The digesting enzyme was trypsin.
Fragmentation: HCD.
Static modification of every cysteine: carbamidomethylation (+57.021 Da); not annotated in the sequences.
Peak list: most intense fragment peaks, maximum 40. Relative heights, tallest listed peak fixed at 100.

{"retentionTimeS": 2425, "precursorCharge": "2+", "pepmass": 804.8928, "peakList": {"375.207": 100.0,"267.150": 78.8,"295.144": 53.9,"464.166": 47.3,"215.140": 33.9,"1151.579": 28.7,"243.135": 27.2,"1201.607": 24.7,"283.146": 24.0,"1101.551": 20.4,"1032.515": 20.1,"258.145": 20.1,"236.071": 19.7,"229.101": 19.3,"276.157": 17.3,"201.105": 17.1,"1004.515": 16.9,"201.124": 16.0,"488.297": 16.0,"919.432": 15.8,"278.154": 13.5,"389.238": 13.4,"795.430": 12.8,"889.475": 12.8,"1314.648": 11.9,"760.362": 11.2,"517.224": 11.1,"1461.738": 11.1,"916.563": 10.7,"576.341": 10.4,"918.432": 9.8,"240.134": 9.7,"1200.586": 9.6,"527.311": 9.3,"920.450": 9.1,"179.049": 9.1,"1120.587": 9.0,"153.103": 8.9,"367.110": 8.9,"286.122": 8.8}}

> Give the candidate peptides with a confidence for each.
FFYFDSSNIIPMK
Estimated confidence: near certain
Also possible: none

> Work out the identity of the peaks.
201.105: internal-PM-CO, 229.101: internal-PM, 267.150: a(2), 278.154: y(2), 295.144: b(2), 375.207: y(3), 488.297: y(4), 889.475: y(8), 1004.515: y(9), 1151.579: y(10), 1314.648: y(11)

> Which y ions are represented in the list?
y2, y3, y4, y8, y9, y10 and y11.